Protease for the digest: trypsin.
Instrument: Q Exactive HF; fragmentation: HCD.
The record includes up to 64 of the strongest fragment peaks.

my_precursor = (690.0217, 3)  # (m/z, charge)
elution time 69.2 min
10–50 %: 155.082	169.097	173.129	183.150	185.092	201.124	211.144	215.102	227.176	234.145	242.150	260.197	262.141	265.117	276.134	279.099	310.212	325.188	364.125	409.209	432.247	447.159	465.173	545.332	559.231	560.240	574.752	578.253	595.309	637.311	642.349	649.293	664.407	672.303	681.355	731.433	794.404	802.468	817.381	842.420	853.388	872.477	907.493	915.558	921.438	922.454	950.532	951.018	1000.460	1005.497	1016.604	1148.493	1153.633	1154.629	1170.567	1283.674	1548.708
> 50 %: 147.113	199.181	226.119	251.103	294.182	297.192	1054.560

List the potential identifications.
LLGYSNHLGLFSEDIDFK
ID confidence: good

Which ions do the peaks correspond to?
| m/z | ion |
|---|---|
| 147.113 | y1 |
| 199.181 | a2 |
| 227.176 | b2 |
| 294.182 | y2 |
| 409.209 | y3 |
| 637.311 | y5 |
| 853.388 | y7 |
| 921.438 | y16^2+ |
| 1000.460 | y8 |
| 1170.567 | y10 |
Looks chimeric with: GPAVFLAQFVDSK (2+, m/z 689.87): b2 155.082, b3 226.119, y2 234.145, b4 325.188, y5 595.309, y7 794.404, y8 907.493, y9 1054.560